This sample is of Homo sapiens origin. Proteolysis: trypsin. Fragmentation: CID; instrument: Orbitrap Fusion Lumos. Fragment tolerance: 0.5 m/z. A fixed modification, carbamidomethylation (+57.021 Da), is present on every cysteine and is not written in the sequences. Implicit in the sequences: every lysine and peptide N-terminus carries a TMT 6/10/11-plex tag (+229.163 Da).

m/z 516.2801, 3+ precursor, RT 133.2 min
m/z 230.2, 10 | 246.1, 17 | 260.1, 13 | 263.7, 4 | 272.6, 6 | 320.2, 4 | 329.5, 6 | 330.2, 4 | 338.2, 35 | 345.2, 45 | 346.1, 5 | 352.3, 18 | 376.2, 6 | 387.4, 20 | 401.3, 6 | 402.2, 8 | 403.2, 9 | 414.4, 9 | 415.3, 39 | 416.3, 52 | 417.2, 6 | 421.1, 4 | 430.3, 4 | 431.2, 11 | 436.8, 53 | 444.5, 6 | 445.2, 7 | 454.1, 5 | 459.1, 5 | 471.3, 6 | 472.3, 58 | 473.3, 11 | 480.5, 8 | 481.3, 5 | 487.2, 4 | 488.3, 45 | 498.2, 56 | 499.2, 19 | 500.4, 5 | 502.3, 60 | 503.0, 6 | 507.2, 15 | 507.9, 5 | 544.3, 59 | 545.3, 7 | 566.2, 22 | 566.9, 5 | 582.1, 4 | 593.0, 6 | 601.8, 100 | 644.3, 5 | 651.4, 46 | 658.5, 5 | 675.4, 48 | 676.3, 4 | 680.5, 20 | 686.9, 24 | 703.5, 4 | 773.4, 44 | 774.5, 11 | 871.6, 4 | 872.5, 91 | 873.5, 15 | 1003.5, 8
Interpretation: LWDEVMQAVAR
Certainty: high
Competing matches: nothing close
Modified residues: only the fixed ones
Formula: C66[13C]4H112N17[15N]O19S
Monoisotopic mass: 1545.8176 Da
Precursor error: +0.5 ppm
Protein's organism: Homo sapiens
Precursor neutral mass: 1545.818 Da
Ions assigned:
601.8 → b8++
872.5 → b5
502.3 → b6++
544.3 → y5
436.8 → b5++
416.3 → y4
675.4 → y6
651.4 → b9++
345.2 → y3
773.4 → b4
338.2 → y6++
686.9 → b10++
566.2 → b7++
387.4 → b4++ or y7++
246.1 → y2
873.5 → b5 13C
1003.5 → b6
545.3 → y5 13C
272.6 → y5++
417.2 → y4 13C
644.3 → b3
676.3 → y6 13C